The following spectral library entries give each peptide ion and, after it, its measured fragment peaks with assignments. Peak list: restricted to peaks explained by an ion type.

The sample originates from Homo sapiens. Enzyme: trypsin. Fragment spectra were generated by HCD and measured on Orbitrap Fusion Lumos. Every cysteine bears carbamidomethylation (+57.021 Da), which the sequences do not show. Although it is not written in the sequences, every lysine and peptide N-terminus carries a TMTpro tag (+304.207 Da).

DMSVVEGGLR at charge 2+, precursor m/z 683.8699
157.108 16 y1-H2O
158.092 75 y1-NH3
175.119 308 y1
271.176 55 y2-NH3
288.203 23 y2
305.214 25 intact tag
328.198 41 y3-NH3
345.224 20 y3
385.219 100 y4-NH3
402.246 637 y4
420.241 270 b1
514.262 49 y5-NH3
523.287 15 a2
531.288 68 y5
551.282 64 b2
610.317 14 a3
613.329 19 y6-NH3
620.304 41 b3-H2O
630.356 83 y6
638.314 175 b3
674.864 95 precursor-H2O^2
709.387 70 a4
719.371 65 b4-H2O
729.424 64 y7
737.382 323 b4
808.457 17 a5
816.456 123 y8
836.450 220 b5
929.486 30 y9-H2O
930.472 15 y9-NH3
937.496 22 a6
947.496 999 y9
965.492 231 b6
1022.514 62 b7
1079.535 175 b8
Certainty: confident, 99%

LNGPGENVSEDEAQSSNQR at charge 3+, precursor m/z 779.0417
175.118 355 y1
284.123 139 int. PGE
286.150 92 y2-NH3
303.177 103 y2
305.214 128 intact tag
332.108 106 int. SED
398.166 189 int. PGEN
417.219 128 y3
418.298 408 b1
504.252 256 y4
532.341 506 b2
571.352 114 b3-H2O
572.336 171 b3-NH3
589.362 999 b3
591.283 770 y5
702.315 109 y6-NH3
719.342 444 y6
726.410 215 b5-NH3
743.436 328 b5
790.379 566 y7
872.479 534 b6
919.421 415 y8
969.498 88 b7-NH3
986.521 610 b7
1034.447 501 y9
1085.590 214 b8
1145.479 89 y10-H2O
1163.489 293 y10
1232.513 116 y11-H2O
1233.507 141 y11-NH3
1250.522 999 y11
1349.591 110 y12
Certainty: confident, 99%